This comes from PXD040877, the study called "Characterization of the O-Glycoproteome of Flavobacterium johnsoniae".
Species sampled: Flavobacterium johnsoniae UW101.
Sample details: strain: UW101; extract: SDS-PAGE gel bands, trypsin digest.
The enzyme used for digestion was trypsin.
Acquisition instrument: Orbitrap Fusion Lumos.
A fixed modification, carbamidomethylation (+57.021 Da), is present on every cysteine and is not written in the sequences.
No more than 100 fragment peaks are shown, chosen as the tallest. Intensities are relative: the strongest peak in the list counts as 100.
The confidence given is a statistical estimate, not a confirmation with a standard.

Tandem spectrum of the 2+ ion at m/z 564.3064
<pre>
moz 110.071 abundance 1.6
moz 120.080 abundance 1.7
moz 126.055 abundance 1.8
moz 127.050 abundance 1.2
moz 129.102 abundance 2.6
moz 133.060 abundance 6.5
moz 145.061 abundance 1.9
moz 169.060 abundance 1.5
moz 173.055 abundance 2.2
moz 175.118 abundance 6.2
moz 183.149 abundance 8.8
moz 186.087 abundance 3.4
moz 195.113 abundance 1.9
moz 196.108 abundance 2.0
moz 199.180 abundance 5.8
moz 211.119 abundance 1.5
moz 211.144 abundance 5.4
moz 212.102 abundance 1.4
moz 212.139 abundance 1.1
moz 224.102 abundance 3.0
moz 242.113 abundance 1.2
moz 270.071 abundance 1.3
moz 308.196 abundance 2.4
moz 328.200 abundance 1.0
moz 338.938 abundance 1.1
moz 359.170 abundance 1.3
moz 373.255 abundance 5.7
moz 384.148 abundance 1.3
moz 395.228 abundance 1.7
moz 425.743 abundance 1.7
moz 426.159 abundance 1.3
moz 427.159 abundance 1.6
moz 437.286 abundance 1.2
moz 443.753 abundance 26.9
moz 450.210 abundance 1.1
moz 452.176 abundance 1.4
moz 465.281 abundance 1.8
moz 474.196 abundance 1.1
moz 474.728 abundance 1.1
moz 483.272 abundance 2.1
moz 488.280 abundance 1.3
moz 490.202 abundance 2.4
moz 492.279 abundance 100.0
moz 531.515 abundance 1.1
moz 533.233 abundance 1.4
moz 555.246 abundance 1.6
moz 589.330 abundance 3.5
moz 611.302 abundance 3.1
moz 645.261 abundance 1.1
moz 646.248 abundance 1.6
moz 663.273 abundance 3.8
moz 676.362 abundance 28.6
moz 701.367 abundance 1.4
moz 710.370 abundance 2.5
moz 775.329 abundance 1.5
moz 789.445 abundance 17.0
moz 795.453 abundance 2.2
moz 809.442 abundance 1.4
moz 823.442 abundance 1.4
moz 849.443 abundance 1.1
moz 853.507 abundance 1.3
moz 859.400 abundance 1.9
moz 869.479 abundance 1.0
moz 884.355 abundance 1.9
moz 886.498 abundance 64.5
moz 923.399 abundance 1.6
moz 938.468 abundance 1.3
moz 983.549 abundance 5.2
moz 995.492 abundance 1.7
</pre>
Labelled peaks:
175.12  y1
373.26  y3
488.28  y4
589.33  y5
676.36  y6
789.45  y7
395.23  y7²⁺
886.50  y8
443.75  y8²⁺
983.55  y9
492.28  y9²⁺
145.06  b2
242.11  b3
869.48  y8-NH3
483.27  y9-H2O²⁺
127.05  b2-H2O
224.10  b3-H2O
183.15  internal PI-CO
195.11  internal PP
211.14  internal PI
308.20  internal PPI
611.30  internal PPISTD
Leading candidate: GSPPISTDVVR
Match probability: 0.99
PTMs: none | Precursor error: +0.0 ppm | Matched intensity: 77% | Bonds covered: 8 of 10 | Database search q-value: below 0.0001 | Source protein: T9SS sorting signal type C domain-containing protein (Fjoh_0803, A5FLT3)